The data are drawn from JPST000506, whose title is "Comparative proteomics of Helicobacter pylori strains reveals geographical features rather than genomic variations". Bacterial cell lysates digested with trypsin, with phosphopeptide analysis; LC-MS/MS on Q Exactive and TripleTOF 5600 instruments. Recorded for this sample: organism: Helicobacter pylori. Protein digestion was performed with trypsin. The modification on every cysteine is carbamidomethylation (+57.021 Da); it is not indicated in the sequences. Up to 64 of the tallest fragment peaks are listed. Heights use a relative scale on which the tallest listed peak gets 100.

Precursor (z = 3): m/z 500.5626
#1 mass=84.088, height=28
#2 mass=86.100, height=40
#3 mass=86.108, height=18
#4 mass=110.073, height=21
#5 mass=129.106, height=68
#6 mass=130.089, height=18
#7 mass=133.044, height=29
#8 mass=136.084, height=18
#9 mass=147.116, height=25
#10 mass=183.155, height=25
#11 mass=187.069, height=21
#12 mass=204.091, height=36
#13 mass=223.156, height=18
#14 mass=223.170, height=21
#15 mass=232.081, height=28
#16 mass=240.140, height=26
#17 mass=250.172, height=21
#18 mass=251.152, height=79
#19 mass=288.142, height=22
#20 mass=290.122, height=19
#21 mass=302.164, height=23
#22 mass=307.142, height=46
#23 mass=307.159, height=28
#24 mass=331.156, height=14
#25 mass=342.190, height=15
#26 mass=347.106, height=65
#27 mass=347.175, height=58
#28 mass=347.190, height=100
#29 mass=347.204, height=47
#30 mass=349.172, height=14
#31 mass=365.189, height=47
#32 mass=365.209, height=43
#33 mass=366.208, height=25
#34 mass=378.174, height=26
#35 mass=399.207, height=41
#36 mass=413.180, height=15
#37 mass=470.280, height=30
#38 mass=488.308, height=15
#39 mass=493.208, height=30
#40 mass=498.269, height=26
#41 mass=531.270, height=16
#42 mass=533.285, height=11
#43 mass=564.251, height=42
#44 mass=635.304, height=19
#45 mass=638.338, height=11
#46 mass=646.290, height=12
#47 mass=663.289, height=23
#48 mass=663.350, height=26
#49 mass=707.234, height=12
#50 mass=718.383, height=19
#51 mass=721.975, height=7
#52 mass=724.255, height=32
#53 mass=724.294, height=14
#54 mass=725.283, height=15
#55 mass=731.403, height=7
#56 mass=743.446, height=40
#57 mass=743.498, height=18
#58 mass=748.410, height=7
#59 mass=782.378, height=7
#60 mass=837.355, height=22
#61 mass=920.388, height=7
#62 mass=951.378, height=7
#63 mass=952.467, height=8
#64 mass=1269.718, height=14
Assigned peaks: 147.116: y(1); 307.142: y(2); 378.174: y(3); 493.208: y(4); 564.251: y(5); 837.355: y(7); 251.152: b(2); 365.189: b(3); 290.122: y(2)-17; 531.270: b(5)-18; 646.290: b(6)-17; 223.156: a(2); 413.180: internal-NPSN; 110.073: imm(H); 133.044: imm(C(cam))
Candidates, best first: {"HLNPSNICADACK": "99%"}
Formula: C60H98N20O21S2 | Monoisotopic mass: 1498.6657 Da | Explained intensity: 27% | Bonds covered: 8 of 12 | Observed mass: 1498.666 Da